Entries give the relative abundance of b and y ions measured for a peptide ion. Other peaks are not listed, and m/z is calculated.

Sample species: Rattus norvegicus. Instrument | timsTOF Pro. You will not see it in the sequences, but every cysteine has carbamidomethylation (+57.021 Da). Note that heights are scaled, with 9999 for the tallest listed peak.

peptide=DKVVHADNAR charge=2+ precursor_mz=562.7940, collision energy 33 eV
244.129 (Intensität 9569) <b2>
343.198 (Intensität 9286) <b3>
442.266 (Intensität 8998) <b4>
475.226 (Intensität 9999) <y4>
546.263 (Intensität 9286) <y5>
579.325 (Intensität 9286) <b5>
683.322 (Intensität 9711) <y6>
782.390 (Intensität 3427) <y7>
881.459 (Intensität 2715) <y8>

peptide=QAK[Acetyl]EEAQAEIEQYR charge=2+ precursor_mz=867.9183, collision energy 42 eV
338.182 (Intensität 8568) <y2>
370.208 (Intensität 5165) <b3>
466.241 (Intensität 5493) <y3>
499.251 (Intensität 7909) <b4>
595.283 (Intensität 5825) <y4>
628.294 (Intensität 4943) <b5>
699.331 (Intensität 8900) <b6>
708.367 (Intensität 7143) <y5>
827.389 (Intensität 5932) <b7>
837.410 (Intensität 5825) <y6>
898.427 (Intensität 2527) <b8>
908.447 (Intensität 8788) <y7>
1027.469 (Intensität 6044) <b9>
1036.506 (Intensität 6591) <y8>
1107.543 (Intensität 6264) <y9>
1140.553 (Intensität 4284) <b10>
1236.585 (Intensität 9999) <y10>
1365.628 (Intensität 7470) <y11>

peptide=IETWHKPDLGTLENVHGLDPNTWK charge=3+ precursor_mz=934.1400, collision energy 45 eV
333.192 (Intensität 9906) <y2>
344.182 (Intensität 7431) <b3>
534.267 (Intensität 8900) <y9++>
640.823 (Intensität 6147) <y11++>
645.336 (Intensität 8442) <y5>
667.320 (Intensität 2018) <b5>
696.370 (Intensität 9999) <b12++>
795.415 (Intensität 9999) <b6>
867.446 (Intensität 6606) <b15++>
873.446 (Intensität 2110) <y7>
930.468 (Intensität 4587) <y8>
935.976 (Intensität 5136) <b16++>
954.976 (Intensität 5781) <y17++>
1007.495 (Intensität 4311) <b8>
1067.527 (Intensität 1926) <y9>
1078.542 (Intensität 8900) <b19++>

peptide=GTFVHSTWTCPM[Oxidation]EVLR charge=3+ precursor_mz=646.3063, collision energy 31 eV
380.705 (Intensität 6205) <y6++>
387.271 (Intensität 2370) <y3>
460.720 (Intensität 388) <y7++>
509.243 (Intensität 8105) <b9++>
516.314 (Intensität 3017) <y4>
542.272 (Intensität 3879) <b5>
589.258 (Intensität 3318) <b10++>
604.284 (Intensität 2715) <y9++>
629.304 (Intensität 388) <b6>
663.349 (Intensität 1810) <y5>
730.352 (Intensität 3232) <b7>
760.402 (Intensität 9999) <y6>
775.824 (Intensität 3794) <b13++>
816.387 (Intensität 2973) <y13++>
889.921 (Intensität 2112) <y14++>
916.431 (Intensität 1551) <b8>
920.433 (Intensität 2629) <y7>
1017.479 (Intensität 3664) <b9>
1021.481 (Intensität 1897) <y8>
1177.510 (Intensität 2284) <b10>

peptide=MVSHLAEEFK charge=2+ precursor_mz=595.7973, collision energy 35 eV
294.181 (Intensität 6977) <y2>
318.148 (Intensität 5737) <b3>
423.224 (Intensität 5580) <y3>
455.207 (Intensität 5039) <b4>
552.266 (Intensität 9999) <y4>
568.291 (Intensität 1240) <b5>
623.304 (Intensität 2403) <y5>
639.328 (Intensität 7675) <b6>
736.388 (Intensität 7519) <y6>
768.371 (Intensität 5039) <b7>
873.446 (Intensität 5273) <y7>
897.413 (Intensität 2325) <b8>
960.479 (Intensität 6586) <y8>
1044.482 (Intensität 5424) <b9>
1059.547 (Intensität 3410) <y9>

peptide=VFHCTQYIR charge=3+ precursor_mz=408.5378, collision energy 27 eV
288.203 (Intensität 3833) <y2>
384.203 (Intensität 2389) <b3>
420.705 (Intensität 525) <y6++>
451.266 (Intensität 9999) <y3>
489.235 (Intensität 7792) <y7++>
544.234 (Intensität 1391) <b4>
562.769 (Intensität 3017) <y8++>
579.325 (Intensität 6064) <y4>
645.281 (Intensität 4751) <b5>
680.373 (Intensität 5302) <y5>
773.340 (Intensität 1627) <b6>
840.403 (Intensität 8163) <y6>
977.462 (Intensität 3254) <y7>

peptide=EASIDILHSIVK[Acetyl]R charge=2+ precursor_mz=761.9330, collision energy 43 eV
201.087 (Intensität 2037) <b2>
288.119 (Intensität 5698) <b3>
345.224 (Intensität 1698) <y2>
401.203 (Intensität 2905) <b4>
444.293 (Intensität 3169) <y3>
516.230 (Intensität 4641) <b5>
557.377 (Intensität 1774) <y4>
629.314 (Intensität 6601) <b6>
644.409 (Intensität 6186) <y5>
742.398 (Intensität 1999) <b7>
781.468 (Intensität 9999) <y6>
879.457 (Intensität 1584) <b8>
894.552 (Intensität 5737) <y7>
966.489 (Intensität 1283) <b9>
1007.636 (Intensität 1698) <y8>
1122.663 (Intensität 2868) <y9>
1235.747 (Intensität 868) <y10>
1348.747 (Intensität 1207) <b12>

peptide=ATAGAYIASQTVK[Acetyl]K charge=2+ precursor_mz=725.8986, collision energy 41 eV
244.129 (Intensität 5673) <b3>
301.151 (Intensität 3174) <b4>
317.218 (Intensität 4523) <y2>
372.188 (Intensität 5161) <b5>
416.287 (Intensität 2301) <y3>
517.334 (Intensität 2658) <y4>
535.251 (Intensität 2539) <b6>
645.393 (Intensität 4523) <y5>
648.335 (Intensität 5117) <b7>
719.372 (Intensität 3730) <b8>
732.425 (Intensität 2341) <y6>
803.462 (Intensität 9999) <y7>
916.546 (Intensität 6347) <y8>
934.463 (Intensität 2262) <b10>
1079.609 (Intensität 5751) <y9>
1150.647 (Intensität 1904) <y10>
1207.668 (Intensität 3452) <y11>
1278.705 (Intensität 2301) <y12>

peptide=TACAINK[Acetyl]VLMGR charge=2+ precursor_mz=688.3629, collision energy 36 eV
232.140 (Intensität 5000) <y2>
333.123 (Intensität 7377) <b3>
363.181 (Intensität 7377) <y3>
404.160 (Intensität 3115) <b4>
476.265 (Intensität 4509) <y4>
517.244 (Intensität 7870) <b5>
575.333 (Intensität 4179) <y5>
631.287 (Intensität 7704) <b6>
745.439 (Intensität 3689) <y6>
801.392 (Intensität 1557) <b7>
859.482 (Intensität 6391) <y7>
900.461 (Intensität 5903) <b8>
972.566 (Intensität 9999) <y8>
1013.545 (Intensität 3032) <b9>
1043.603 (Intensität 5165) <y9>
1203.634 (Intensität 3115) <y10>

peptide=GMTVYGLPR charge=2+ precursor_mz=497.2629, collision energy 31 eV
272.172 (Intensität 1387) <y2>
290.117 (Intensität 3386) <b3>
385.256 (Intensität 1093) <y3>
389.185 (Intensität 2666) <b4>
442.277 (Intensität 7734) <y4>
552.249 (Intensität 1360) <b5>
605.341 (Intensität 9999) <y5>
704.409 (Intensität 2534) <y6>
805.457 (Intensität 5039) <y7>

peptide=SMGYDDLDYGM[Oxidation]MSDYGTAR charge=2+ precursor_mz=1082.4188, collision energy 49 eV
276.101 (Intensität 7660) <b3>
347.204 (Intensität 7236) <y3>
404.225 (Intensität 9999) <y4>
439.165 (Intensität 3935) <b4>
554.192 (Intensität 5849) <b5>
567.289 (Intensität 3723) <y5>
669.218 (Intensität 8935) <b6>
682.315 (Intensität 8085) <y6>
769.348 (Intensität 6381) <y7>
782.303 (Intensität 4043) <b7>
897.329 (Intensität 6703) <b8>
900.388 (Intensität 958) <y8>
1047.423 (Intensität 4467) <y9>
1060.393 (Intensität 6274) <b9>
1104.445 (Intensität 9682) <y10>
1117.414 (Intensität 3935) <b10>
1267.508 (Intensität 6064) <y11>
1382.535 (Intensität 5639) <y12>
1610.646 (Intensität 2766) <y14>

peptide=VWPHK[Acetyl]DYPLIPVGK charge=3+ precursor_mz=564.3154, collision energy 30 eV
286.155 (Intensität 5649) <b2>
303.203 (Intensität 4809) <y3>
362.242 (Intensität 5649) <y7++>
400.255 (Intensität 8017) <y4>
484.735 (Intensität 6562) <b7++>
513.340 (Intensität 6030) <y5>
520.267 (Intensität 6181) <b4>
533.261 (Intensität 9999) <b8++>
586.340 (Intensität 7099) <y10++>
626.424 (Intensität 5497) <y6>
654.869 (Intensität 6562) <y11++>
690.372 (Intensität 6410) <b5>
703.396 (Intensität 7631) <y12++>
723.476 (Intensität 3816) <y7>
796.435 (Intensität 5419) <y13++>
805.399 (Intensität 2290) <b6>
886.540 (Intensität 687) <y8>
968.462 (Intensität 8398) <b7>
1001.567 (Intensität 3359) <y9>
1171.672 (Intensität 5727) <y10>
1178.599 (Intensität 3359) <b9>